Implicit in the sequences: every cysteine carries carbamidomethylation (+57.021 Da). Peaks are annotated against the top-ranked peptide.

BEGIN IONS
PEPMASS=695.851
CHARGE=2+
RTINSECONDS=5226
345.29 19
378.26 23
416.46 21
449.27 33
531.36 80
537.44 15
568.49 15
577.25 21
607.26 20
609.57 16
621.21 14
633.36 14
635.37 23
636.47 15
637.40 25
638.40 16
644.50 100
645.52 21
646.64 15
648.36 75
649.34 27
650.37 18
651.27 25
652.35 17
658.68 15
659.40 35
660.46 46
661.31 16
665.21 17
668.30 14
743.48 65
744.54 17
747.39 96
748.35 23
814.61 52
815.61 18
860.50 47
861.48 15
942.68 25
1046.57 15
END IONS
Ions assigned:
mz,ion
345.29,y3
416.46,y4
531.36,y5
644.50,y6
743.48,y7
814.61,y8
942.68,y9
378.26,b3
449.27,b4
577.25,b5
648.36,b6
747.39,b7
860.50,b8
1046.57,b10
645.52,y6 M+1
649.34,b6 M+1
744.54,y7 M+1
748.35,b7 M+1
815.61,y8 M+1
861.48,b8 M+1
Candidate: (+27.99)-SDFAQAVIDAGLR
Match probability: 90%
Modified residues: formylation on the N-terminus | Formula: C60H95N17O21 | Cleavages seen: 8 of 12 | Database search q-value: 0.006 | Species: Drosophila melanogaster

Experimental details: Origin (species): Drosophila melanogaster. Proteins were digested with trypsin. MS instrument: LTQ Orbitrap Velos | fragmentation: CID. The fragment scans are low resolution (about ±0.5 m/z).